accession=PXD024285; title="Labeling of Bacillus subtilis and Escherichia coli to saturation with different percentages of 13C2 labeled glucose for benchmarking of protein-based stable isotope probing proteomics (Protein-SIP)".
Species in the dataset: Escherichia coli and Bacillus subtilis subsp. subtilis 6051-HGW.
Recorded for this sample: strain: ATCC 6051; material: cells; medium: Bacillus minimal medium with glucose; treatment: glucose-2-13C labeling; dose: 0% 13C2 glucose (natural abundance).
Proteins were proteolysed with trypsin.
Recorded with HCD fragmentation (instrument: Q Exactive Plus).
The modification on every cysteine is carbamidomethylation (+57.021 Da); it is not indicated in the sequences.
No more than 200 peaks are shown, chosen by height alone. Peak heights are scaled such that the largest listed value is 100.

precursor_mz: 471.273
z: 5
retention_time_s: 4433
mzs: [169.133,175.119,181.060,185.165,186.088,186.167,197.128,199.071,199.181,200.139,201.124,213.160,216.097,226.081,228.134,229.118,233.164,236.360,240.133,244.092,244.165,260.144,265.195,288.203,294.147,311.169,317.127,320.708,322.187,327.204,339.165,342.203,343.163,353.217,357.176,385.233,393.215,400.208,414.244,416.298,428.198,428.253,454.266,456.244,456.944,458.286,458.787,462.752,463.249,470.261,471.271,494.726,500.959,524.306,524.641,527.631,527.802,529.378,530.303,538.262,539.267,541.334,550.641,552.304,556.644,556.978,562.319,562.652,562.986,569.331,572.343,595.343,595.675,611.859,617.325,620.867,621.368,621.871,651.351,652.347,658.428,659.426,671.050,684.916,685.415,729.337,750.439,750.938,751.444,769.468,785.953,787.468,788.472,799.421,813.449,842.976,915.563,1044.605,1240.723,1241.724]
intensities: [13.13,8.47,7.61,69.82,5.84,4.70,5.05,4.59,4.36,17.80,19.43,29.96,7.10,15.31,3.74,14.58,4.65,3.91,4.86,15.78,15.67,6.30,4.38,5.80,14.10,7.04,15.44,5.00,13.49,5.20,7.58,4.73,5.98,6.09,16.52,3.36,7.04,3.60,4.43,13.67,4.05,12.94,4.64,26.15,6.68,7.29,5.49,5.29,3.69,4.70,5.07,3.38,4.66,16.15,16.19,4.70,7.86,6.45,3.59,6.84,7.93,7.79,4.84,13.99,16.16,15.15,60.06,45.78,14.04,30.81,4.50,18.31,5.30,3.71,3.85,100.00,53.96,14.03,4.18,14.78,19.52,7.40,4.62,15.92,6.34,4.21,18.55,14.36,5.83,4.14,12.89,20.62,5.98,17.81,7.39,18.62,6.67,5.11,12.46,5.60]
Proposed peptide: LVENIVNAMKPVEKEEIKLR - very high, 99%
Modifications: none | Explained intensity: 80% | Bond coverage: 18 of 19 | Protein match: Vegetative catalase (katA, P26901) | Species: Bacillus subtilis | Precursor neutral mass: 2351.329 Da
Ion assignments: 175.119 is y1, 288.203 is y2, 416.298 is y3, 529.378 is y4, 265.195 is y4++, 658.428 is y5, 787.468 is y6, 915.563 is y7, 458.286 is y7++, 1044.605 is y8, 572.343 is y9++, 1240.723 is y10, 620.867 is y10++, 414.244 is y10+++, 684.916 is y11++, 456.944 is y11+++, 750.439 is y12++, 785.953 is y13++, 524.306 is y13+++, 842.976 is y14++, 562.319 is y14+++, 595.343 is y15+++, 671.050 is y17+++, 213.160 is b2, 342.203 is b3, 456.244 is b4, 569.331 is b5, 200.139 is y3-NH3++, 320.708 is y5-H2O++, 385.233 is y6-H2O++, 611.859 is y10-H2O++, 552.304 is b5-NH3, 185.165 is a2, 428.253 is a4, 541.334 is a5, 471.271 is p^5, 169.133 is internal PV-CO, 186.088 is internal NA, 197.128 is internal PV, 201.124 is internal VE-CO, 216.097 is internal EN-CO, 226.081 is internal EN-H2O, 228.134 is internal NI, 229.118 is internal VE, 244.092 is internal EN, 260.144 is internal MK, 317.127 is internal NAM, 327.204 is internal NIV, 339.165 is internal ENI-H2O, 343.163 is internal VEN, 357.176 is internal ENI, 454.266 is internal KPVE, 186.167 is a2 M+1, 458.787 is y7++ M+1, 524.641 is y13+++ M+1, 562.652 is y14+++ M+1, 562.986 is y14+++ M+2, 595.675 is y15+++ M+1, 621.368 is y10++ M+1, 621.871 is y10++ M+2, 659.426 is y5 M+1, 685.415 is y11++ M+1, 750.938 is y12++ M+1, 751.444 is y12++ M+2, 788.472 is y6 M+1, 1241.724 is y10 M+1